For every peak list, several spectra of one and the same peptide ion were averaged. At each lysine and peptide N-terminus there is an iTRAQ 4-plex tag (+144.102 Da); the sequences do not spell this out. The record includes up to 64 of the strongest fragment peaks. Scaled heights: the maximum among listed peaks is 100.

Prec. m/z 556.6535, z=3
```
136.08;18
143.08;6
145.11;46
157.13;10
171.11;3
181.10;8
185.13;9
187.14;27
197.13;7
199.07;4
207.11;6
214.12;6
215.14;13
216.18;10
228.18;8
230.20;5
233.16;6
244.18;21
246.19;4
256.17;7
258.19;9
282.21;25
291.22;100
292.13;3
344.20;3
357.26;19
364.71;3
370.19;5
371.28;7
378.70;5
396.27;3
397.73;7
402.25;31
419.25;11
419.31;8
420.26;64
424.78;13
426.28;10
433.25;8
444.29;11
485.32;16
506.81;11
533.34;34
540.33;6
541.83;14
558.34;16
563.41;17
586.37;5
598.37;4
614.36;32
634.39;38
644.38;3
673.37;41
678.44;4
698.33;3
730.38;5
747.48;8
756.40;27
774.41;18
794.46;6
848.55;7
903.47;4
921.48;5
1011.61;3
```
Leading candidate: VLSNDTFLTLEK
Confidence: very strong
Modifications: only the fixed ones
Calculated mass: 1666.9385 Da
Share of listed intensity explained: 62%
Backbone bonds with an ion: 11 of 11
Residues whose order the peaks leave open: none
Annotation: 145.11 (whole tag); 187.14 (int LT-CO); 197.13 (int LT-H2O); 215.14 (int LT); 216.18 (a1); 244.18 (b1); 291.22 (y1); 357.26 (b2); 402.25 (y2-H2O); 420.26 (y2); 426.28 (b3-H2O); 444.29 (b3); 533.34 (y3); 540.33 (b4-H2O); 558.34 (b4); 634.39 (y4); 673.37 (b5); 747.48 (y5); 756.40 (b6-H2O); 774.41 (b6); 903.47 (b7-H2O); 921.48 (b7)

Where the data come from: Sample species: Plasmodium falciparum. Precursor fragmentation: HCD.